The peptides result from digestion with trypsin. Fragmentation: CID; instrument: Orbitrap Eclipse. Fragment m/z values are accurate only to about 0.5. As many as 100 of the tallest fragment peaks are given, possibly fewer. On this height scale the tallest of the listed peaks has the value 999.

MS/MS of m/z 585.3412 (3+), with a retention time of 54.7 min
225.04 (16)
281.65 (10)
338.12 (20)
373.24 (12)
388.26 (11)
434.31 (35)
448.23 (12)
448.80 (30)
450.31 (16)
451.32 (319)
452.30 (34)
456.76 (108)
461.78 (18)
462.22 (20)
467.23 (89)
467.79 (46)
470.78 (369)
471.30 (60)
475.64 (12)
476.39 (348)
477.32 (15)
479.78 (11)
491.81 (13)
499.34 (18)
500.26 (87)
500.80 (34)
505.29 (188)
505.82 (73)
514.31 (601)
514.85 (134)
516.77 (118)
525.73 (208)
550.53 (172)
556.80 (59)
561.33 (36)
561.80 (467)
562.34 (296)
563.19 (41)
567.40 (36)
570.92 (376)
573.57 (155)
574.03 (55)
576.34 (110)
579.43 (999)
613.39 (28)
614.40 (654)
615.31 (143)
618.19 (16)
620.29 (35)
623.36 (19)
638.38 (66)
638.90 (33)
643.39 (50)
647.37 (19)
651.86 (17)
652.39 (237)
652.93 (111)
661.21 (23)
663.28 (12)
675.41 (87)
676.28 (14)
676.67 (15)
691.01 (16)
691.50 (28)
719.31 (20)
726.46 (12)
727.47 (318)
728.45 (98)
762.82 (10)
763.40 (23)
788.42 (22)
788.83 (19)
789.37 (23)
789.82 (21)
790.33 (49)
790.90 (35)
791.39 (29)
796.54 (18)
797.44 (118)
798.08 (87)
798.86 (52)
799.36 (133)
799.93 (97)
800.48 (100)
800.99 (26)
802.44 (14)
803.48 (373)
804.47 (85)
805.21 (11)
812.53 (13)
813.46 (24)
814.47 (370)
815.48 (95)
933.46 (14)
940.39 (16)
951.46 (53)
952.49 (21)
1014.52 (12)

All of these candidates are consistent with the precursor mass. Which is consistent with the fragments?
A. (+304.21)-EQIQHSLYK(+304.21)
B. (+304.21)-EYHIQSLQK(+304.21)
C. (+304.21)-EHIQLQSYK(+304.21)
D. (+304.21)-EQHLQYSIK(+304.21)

(+304.21)-EQIQHSLYK(+304.21), choice A. b and y ions matched to peaks: 16 for A, 5 for B, 8 for C and 11 for D.

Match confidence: very strong
Assigned peaks:
451.32  y1
614.40  y2
727.47  y3
814.47  y4
476.39  y5(2+)
562.34  b2
675.41  b3
803.48  b4
470.78  b5(2+)
514.31  b6(2+)
570.92  b7(2+)
797.44  y4-NH3
505.29  b6-H2O(2+)
561.80  b7-H2O(2+)
643.39  b8-H2O(2+)
579.43  parent-H2O(3+)
452.30  y1+i
563.19  b2+i
615.31  y2+i
676.28  b3+i
728.45  y3+i
804.47  b4+i
815.48  y4+i